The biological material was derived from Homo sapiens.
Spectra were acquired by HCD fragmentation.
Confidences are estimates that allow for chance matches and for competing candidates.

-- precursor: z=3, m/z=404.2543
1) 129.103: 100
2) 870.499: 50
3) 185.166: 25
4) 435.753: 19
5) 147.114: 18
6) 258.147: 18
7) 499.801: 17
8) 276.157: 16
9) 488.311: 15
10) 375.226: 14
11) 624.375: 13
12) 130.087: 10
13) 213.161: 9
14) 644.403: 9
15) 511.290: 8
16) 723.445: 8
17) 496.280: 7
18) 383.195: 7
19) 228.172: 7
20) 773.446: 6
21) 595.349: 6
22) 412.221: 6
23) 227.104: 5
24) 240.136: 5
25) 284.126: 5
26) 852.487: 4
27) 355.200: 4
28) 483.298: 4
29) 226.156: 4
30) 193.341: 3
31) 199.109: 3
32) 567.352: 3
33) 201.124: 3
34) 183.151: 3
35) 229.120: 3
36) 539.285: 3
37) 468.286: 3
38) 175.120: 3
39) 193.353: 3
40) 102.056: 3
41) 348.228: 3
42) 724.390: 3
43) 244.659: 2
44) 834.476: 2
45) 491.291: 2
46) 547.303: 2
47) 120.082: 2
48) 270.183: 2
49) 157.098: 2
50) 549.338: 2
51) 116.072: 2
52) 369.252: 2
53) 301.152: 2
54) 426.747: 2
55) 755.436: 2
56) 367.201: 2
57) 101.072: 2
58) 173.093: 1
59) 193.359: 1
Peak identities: 147.114 (y1); 276.157 (y2); 375.226 (y3); 488.311 (y4); 244.659 (y4^2); 644.403 (y6); 773.446 (y7); 870.499 (y8); 435.753 (y8^2); 499.801 (y9^2); 549.338 (y10^2); 213.161 (b2); 567.352 (b5); 624.375 (b6); 723.445 (b7); 129.103 (y1-H2O); 130.087 (y1-NH3); 258.147 (y2-H2O); 755.436 (y7-H2O); 852.487 (y8-H2O); 426.747 (y8-H2O^2); 491.291 (y9-NH3^2); 185.166 (a2); 157.098 (internal GV); 199.109 (internal PE-CO); 201.124 (internal VE-CO); 226.156 (internal KP); 227.104 (internal PE); 228.172 (internal VK); 229.120 (internal VE); 270.183 (internal GVL); 284.126 (internal PEG); 355.200 (internal KPE); 369.252 (internal GVLV); 383.195 (internal PEGV); 412.221 (internal KPEG); 496.280 (internal PEGVL); 595.349 (internal PEGVLV); 102.056 (imm(E))
Interpretation: LVKPEGVLVEK, 99%
Formula: C56H99N13O16
Protein match: Alpha-2-macroglobulin-like protein 1 (A2ML1, A8K2U0)
Protein's organism: Homo sapiens
Precursor neutral mass: 1209.741 Da